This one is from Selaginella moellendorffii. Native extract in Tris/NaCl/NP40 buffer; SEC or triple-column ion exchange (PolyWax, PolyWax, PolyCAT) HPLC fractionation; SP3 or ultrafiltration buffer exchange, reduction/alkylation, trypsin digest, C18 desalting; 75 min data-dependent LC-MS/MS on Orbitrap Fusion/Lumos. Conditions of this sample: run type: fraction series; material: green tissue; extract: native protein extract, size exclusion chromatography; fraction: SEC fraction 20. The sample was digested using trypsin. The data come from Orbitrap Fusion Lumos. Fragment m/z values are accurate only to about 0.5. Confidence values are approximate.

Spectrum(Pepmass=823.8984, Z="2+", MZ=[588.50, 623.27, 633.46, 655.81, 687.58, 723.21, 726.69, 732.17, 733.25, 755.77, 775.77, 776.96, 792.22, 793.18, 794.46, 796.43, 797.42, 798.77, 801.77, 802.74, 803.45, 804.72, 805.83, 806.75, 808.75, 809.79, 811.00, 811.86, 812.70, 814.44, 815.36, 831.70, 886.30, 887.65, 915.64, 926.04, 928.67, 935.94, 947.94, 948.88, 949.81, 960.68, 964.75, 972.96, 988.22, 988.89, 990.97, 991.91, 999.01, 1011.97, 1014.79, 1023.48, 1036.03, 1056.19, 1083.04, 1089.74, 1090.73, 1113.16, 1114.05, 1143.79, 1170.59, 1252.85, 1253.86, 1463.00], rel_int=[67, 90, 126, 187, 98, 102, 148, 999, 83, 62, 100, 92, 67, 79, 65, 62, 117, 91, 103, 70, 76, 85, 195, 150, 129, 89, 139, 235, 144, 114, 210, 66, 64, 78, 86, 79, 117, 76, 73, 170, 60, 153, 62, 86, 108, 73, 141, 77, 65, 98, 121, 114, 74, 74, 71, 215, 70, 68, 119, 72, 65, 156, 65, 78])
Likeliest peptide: PSPLYEEVVEAEER [99%]
Modifications: none
Error: -0.8 ppm
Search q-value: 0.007
Stretches of unproven order: P3-L4, A11-R14
Fragment annotation: 633.46 [y5] | 687.58 [b6] | 732.17 [y12++] | 775.77 [y13++] | 815.36 [precursor-H2O++] | 831.70 [y7] | 887.65 [a8] | 915.64 [b8] | 960.68 [y8] | 1014.79 [b9] | 1089.74 [y9] | 1090.73 [y9 iso1] | 1143.79 [b10] | 1252.85 [y10] | 1253.86 [y10 iso1] | 1463.00 [y12]